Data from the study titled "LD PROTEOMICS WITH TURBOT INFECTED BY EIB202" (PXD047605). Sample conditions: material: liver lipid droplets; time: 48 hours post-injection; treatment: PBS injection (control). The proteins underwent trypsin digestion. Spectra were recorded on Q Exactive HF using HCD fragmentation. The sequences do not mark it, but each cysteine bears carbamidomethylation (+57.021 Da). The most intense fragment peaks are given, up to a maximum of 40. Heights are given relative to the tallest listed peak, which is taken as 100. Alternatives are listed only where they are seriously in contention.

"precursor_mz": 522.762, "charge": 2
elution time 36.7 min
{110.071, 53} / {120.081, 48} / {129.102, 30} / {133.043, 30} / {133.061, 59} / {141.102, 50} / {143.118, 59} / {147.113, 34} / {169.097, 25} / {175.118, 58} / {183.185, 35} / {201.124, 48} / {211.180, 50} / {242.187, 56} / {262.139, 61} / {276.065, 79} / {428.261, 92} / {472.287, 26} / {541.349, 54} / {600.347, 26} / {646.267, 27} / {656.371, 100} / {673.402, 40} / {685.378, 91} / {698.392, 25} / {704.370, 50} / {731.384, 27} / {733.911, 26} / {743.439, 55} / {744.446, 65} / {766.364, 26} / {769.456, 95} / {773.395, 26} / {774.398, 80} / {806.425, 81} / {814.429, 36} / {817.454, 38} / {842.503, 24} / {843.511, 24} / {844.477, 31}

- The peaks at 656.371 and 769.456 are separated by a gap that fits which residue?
  With a residue mass of 113.084, leucine or isoleucine (L/I) matches the gap of 113.085.

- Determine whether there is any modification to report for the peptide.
  Negative.

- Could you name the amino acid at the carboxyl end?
  R, that is, arginine.

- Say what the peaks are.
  [(175.12, "y1 +R"), (428.26, "y4 +PGV"), (541.35, "y5 +I"), (656.37, "y6 +D"), (769.46, "y7 +L"), (276.07, "b2 +DC"), (133.04, "C(cam) immonium")]

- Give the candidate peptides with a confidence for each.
  1. DCLDIPGVR (confidence 99%)

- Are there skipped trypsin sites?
  No missed sites.

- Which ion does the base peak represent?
  What appears at m/z 656.371 is y6, namely the last 6 residues (DIPGVR), charge 1+.

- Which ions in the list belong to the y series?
  y1, y4, y5, y6 and y7.

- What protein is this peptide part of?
  Lectin, mannose-binding 2-like a (lman2la, A0A8D2ZPP5), residues 269 to 277 (other genes whose proteins hold it: 2).